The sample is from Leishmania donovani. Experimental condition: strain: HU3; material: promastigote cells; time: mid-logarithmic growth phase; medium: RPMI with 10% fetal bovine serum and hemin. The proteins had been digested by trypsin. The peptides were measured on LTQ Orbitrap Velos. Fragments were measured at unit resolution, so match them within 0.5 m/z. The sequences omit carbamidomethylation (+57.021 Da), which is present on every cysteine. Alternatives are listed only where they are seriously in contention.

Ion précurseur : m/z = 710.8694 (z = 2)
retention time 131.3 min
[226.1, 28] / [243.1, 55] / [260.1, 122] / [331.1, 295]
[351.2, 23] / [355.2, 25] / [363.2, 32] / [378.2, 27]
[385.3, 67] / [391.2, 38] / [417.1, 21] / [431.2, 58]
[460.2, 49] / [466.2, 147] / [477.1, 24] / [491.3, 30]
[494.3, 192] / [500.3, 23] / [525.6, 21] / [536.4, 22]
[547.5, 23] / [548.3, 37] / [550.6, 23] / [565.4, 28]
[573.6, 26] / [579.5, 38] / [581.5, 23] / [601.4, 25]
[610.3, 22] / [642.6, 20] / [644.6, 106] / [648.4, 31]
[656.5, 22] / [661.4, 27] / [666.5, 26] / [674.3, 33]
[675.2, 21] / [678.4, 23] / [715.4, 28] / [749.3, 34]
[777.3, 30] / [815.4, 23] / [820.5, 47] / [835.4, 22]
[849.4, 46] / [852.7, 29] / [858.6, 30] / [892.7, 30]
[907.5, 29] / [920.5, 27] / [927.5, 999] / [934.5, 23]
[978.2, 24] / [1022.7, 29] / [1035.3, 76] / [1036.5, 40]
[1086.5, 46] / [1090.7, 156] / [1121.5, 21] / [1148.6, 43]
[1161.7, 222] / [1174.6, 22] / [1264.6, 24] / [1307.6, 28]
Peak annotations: 460.2 y4; 644.6 y6 +AL; 715.4 y7 +A; 927.5 y9 +PD; 1090.7 y10 +Y; 1161.7 y11 +A; 581.5 y11++; 260.1 b2 +MQ; 331.1 b3 +A; 494.3 b4 +Y; 777.3 b7 +PDA; 243.1 b2-NH3; 477.1 b4-NH3; 466.2 a4; 749.3 a7
Potential peptides: {"MQAYPDAALTALR": "99%"}
Formula: C62H101N17O19S
Mass error: +4.4 ppm
Backbone bonds with an ion: 6 of 12
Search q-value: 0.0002
Neutral mass: 1419.724 Da
Order not shown by the fragments: M1-Q2, P5-D6, A8-L9, T10-R13